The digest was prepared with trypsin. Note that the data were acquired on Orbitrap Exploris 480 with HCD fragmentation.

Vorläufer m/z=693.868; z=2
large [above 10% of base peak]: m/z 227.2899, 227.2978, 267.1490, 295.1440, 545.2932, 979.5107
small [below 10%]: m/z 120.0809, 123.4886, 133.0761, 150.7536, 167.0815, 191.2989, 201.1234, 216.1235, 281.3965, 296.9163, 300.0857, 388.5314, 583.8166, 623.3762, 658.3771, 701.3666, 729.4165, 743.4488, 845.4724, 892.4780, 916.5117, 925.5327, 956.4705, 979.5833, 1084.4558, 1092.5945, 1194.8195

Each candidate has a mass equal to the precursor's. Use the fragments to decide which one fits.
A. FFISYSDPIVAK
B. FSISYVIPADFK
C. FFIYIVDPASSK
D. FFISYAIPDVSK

Selected: D, FFISYAIPDVSK. Series b and y, matched ions: 5 for A, 0 for B, 3 for C and 7 for D.

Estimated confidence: firm, 99%
Labelled peaks:
  545.29 y5
  979.51 y9
  267.15 a2
  295.14 b2
  120.08 imm(F)
  892.48 y8
  729.42 y7
  1092.59 y10
  658.38 y6